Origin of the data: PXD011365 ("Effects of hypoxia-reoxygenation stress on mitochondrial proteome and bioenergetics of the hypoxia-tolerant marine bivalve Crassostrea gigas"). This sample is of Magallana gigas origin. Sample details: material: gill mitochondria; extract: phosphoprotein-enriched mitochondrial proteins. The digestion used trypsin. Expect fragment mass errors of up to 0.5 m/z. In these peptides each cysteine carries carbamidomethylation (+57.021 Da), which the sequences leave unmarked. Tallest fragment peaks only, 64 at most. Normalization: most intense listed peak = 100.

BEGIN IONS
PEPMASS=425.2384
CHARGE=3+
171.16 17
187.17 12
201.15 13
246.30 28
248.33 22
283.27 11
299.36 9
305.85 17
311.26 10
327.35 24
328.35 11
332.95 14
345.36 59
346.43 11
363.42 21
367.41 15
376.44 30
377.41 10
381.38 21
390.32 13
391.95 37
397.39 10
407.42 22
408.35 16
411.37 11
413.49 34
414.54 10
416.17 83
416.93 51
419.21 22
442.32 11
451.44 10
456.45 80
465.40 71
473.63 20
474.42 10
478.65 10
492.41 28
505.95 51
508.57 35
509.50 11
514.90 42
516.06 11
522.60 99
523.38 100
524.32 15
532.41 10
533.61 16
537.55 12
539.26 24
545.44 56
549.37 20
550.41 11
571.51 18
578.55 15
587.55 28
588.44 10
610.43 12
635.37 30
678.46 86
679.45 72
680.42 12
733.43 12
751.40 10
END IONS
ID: GRVPISDGFVAR - near certain, 99%
Elemental formula: C56H92N18O16; Calculated mass: 1272.6939 Da; Precursor mass error: -0.4 ppm; Explained intensity: 31%; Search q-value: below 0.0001; Precursor neutral mass: 1272.693 Da; Order taken from the database: G1-I5, A11-R12
Peak labels:
y(2) 246.30
y(3) 345.36
y(4) 492.41
y(5) 549.37
y(6)(2+) 332.95
y(7) 751.40
y(7)(2+) 376.44
b(5) 523.38
b(6) 610.43
b(6)(2+) 305.85
b(7)(2+) 363.42
b(8)(2+) 391.95
b(9)(2+) 465.40
b(10)(2+) 514.90
y(3)-H2O 327.35
b(5)+i 524.32